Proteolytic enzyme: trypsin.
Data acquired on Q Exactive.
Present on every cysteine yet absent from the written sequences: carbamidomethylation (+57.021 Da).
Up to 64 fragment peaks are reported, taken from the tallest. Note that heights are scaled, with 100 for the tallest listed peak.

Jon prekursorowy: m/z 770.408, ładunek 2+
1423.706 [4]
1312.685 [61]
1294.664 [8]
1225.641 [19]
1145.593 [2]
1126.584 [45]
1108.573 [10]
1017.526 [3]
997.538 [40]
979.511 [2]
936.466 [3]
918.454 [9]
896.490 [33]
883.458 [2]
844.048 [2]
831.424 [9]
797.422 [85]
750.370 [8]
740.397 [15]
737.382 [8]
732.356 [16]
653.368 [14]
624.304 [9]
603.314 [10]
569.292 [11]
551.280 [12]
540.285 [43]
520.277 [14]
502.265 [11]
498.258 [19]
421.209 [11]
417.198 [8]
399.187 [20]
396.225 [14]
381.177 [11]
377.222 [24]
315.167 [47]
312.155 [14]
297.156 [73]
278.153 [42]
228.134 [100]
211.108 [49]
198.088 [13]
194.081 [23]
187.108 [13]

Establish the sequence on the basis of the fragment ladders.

Precursor record: m/z 770.408 | charge 2+ | neutral mass 1538.801 Da.

The y ladder begins at 19.018 (water plus a proton) and is read from the C-terminus:
y2 278.153: +259.135 = a gap consistent with K + M
y3 377.222: +99.069 = V
y4 540.285: +163.063 = Y
y5 653.368: +113.083 = L/I
y6 740.397: +87.029 = S
y7 797.422: +57.025 = G
y8 896.490: +99.068 = V
y9 997.538: +101.048 = T
y10 1126.584: +129.046 = E
y11 1225.641: +99.057 = V
y12 1312.685: +87.044 = S
Going from the last y ion to the whole peptide (MH+): 227.12 = a gap consistent with A + R, or L/I + N, or Q + V

From a start of one proton (1.007), the b ions read from the N-terminal end:
b2 228.134: +227.127 = a gap consistent with A + R, or L/I + N, or Q + V
b3 315.167: +87.033 = S

Reading, N- to C-terminus: [227.127 Da]SVETVGSLYV[259.135 Da] (unresolved stretches are given as masses). Leu and Ile weigh the same, so both are written L.

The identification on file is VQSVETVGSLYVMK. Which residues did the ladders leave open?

VQ accounts for the 227.127 gap (calc. 227.127).
MK accounts for the 259.135 gap (calc. 259.135).
The peptide's calculated mass is 1538.801 Da.

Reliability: secure
Ion assignments: 187.108 is int SV | 211.108 is b2-NH3 | 228.134 is b2 | 278.153 is y2 | 297.156 is b3-H2O | 315.167 is b3 | 377.222 is y3 | 396.225 is b4-H2O | 417.198 is int SVET | 421.209 is int GSLY | 540.285 is y4 | 653.368 is y5 | 740.397 is y6 | 797.422 is y7 | 896.490 is y8 | 997.538 is y9 | 1108.573 is y10-H2O | 1126.584 is y10 | 1145.593 is b11-H2O | 1225.641 is y11 | 1294.664 is y12-H2O | 1312.685 is y12 | 1423.706 is y13-NH3